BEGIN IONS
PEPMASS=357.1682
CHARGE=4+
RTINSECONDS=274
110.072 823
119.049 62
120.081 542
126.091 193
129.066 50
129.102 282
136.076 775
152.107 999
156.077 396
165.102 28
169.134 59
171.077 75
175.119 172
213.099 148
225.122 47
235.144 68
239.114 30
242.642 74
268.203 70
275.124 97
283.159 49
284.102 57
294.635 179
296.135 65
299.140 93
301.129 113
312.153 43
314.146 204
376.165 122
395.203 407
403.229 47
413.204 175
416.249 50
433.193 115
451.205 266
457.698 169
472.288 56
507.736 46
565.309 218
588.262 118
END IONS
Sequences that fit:
* TDK(cr)VYYHHTGH (prob. 0.90)
Bond coverage: 8 of 10
From protein: Large ribosomal subunit protein uL13 (rplM, P0AA12)
Residues: 70-80
Measured neutral mass: 1424.644 Da
Residues the ladder does not order: T1-K3
Labelled peaks: 110.072 is imm(H), 136.076 is imm(Y), 156.077 is y1, 213.099 is y2, 239.114 is internal HT, 275.124 is internal HH, 294.635 is y5 2+, 296.135 is y3-H2O, 301.129 is internal YH, 312.153 is internal DK(cr), 314.146 is y3, 376.165 is y6 2+, 413.204 is b3, 433.193 is y4-H2O, 451.205 is y4, 457.698 is y7 2+, 588.262 is y5

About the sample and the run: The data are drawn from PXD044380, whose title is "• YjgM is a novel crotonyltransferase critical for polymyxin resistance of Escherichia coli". The sample is from Escherichia coli. Recorded for this sample: material: whole-cell protein; genotype: wild type; extract: crotonyl-lysine peptide enrichment. For digestion, trypsin was used. Instrument used: Q Exactive. Fragmentation used: HCD.